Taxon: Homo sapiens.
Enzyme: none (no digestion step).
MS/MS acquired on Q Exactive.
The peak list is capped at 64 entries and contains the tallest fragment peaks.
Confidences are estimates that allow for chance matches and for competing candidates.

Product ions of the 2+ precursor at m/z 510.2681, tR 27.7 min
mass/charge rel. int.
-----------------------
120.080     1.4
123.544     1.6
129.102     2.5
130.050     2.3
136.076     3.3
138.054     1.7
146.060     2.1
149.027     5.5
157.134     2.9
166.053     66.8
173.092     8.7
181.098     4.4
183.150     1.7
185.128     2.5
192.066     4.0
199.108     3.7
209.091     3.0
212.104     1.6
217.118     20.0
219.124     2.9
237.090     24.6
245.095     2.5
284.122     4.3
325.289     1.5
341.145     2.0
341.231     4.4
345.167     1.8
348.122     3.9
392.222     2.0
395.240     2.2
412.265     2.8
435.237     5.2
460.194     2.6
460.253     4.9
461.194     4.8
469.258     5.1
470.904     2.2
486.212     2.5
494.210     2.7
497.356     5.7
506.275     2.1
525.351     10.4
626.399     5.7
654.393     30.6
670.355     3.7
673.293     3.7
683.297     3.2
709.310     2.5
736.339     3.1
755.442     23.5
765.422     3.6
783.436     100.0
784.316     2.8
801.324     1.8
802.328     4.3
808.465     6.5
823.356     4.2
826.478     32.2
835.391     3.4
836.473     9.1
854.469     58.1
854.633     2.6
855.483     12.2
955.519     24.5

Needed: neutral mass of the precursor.
Subtract 1.00728 from the m/z and multiply the result by 2: 1018.522 Da.

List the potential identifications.
LARALEEAM(ox)
Confidence: 99%
Next best: none close

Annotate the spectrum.
a2 157.134, y1 166.053, y2-CH4SO 173.092, b2 185.128, y2 237.090, b3 341.231, y3-H2O 348.122, b7 2+ 392.222, b4-NH3 395.240, b4 412.265, a5 497.356, b5 525.351, a6 626.399, b6 654.393, a7 755.442, b7-H2O 765.422, b7 783.436, a8 826.478, y7 835.391, b8 854.469